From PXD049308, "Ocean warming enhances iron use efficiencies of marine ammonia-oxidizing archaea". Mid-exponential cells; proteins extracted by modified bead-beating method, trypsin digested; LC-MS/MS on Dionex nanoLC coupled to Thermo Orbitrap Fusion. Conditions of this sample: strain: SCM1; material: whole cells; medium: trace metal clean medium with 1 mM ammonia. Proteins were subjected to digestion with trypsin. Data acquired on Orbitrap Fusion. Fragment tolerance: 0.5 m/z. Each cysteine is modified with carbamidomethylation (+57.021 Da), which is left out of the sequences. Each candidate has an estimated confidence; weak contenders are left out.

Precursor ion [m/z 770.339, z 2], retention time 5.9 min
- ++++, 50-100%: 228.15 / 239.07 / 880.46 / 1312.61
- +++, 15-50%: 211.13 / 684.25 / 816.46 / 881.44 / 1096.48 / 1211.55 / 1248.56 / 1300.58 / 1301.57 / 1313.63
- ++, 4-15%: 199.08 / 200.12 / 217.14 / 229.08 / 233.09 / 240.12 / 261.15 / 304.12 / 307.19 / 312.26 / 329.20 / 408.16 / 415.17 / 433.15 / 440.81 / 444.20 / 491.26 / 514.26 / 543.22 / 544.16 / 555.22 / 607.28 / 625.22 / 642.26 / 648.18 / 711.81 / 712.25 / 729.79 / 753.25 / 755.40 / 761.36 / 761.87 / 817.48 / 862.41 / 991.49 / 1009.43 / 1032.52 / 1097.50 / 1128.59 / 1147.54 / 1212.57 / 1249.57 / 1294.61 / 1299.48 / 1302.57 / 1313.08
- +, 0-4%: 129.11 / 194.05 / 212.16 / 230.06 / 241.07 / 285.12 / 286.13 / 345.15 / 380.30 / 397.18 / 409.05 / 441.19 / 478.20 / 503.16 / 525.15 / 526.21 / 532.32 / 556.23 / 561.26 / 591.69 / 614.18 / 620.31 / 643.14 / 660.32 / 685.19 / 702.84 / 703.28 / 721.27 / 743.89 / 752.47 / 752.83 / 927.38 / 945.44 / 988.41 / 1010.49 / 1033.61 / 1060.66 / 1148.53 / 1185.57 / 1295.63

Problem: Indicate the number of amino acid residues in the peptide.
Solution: Residue count: 13.

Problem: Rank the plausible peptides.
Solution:
* VQTDSEPVEM(+15.99)TCK	very high, 99%

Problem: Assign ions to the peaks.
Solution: 880.46 = y7; 228.15 = b2; 1312.61 = y11; 881.44 = y7 13C; 1211.55 = y10; 1096.48 = y9; 211.13 = b2-NH3; 684.25 = y5; 555.22 = y4; 1009.43 = y8; 1212.57 = y10 13C; 329.20 = b3; 440.81 = y7²⁺; 991.49 = y8-H2O; 408.16 = y3; 1097.50 = y9 13C; 1294.61 = y11-H2O; 444.20 = b4; 642.26 = b6-H2O; 862.41 = y7-H2O; 312.26 = b3-NH3; 307.19 = y2; 514.26 = b5-NH3; 556.23 = y4 13C; 129.11 = y1-H2O; 685.19 = y5 13C; 660.32 = b6; 1010.49 = y8 13C

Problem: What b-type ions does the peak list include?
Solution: b2, b3, b4 and b6.

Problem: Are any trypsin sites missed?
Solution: There are none.